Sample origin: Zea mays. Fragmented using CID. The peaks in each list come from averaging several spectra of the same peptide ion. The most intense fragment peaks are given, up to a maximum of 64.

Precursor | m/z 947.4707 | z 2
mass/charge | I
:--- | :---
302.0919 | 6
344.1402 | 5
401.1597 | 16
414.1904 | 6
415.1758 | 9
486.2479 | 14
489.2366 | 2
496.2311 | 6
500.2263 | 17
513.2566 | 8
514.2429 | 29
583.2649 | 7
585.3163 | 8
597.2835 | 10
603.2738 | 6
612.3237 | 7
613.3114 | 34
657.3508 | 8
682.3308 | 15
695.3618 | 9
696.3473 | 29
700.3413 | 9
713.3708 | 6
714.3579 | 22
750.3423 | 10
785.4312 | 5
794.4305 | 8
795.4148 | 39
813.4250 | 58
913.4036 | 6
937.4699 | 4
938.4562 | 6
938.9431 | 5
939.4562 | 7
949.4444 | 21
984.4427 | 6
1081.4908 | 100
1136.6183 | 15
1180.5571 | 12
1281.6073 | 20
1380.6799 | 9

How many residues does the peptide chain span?
It contains 17 residues.

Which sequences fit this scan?
IN[Deamidated]DAVVTVPAYFNDAQR
Conf.: 0.99

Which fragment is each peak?
y9 = 1081.4908 | b8 = 813.4250 | b8-H2O = 795.4148 | b6 = 613.3114 | b5 = 514.2429 | b7-H2O = 696.3473 | b7 = 714.3579 | y11 = 1281.6073 | int. N[Deamidated]DAV = 401.1597 | y12-NH3++ = 682.3308 | a5 = 486.2479 | y10 = 1180.5571 | y6 = 750.3423 | y12 = 1380.6799 | b4 = 415.1758 | a6 = 585.3163 | precursor-NH3++ M+1 = 939.4562 | precursor-H2O++ = 938.4562 | int. N[Deamidated]DA = 302.0919 | y7 = 913.4036 | y8 = 984.4427 | b5-H2O = 496.2311 | y5 = 603.2738 | b3 = 344.1402 | precursor-NH3++ = 938.9431 | a8 = 785.4312 | y4 = 489.2366

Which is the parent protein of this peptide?
Luminal-binding protein 2 (BIPE2, P24067), residues 169 to 185 (shared; other genes: 1).

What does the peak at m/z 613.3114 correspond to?
The peak at m/z 613.3114 is b6: the first 6 residues (INDAVV), charge 1+.

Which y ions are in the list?
y4, y5, y6, y7, y8, y9, y10, y11 and y12.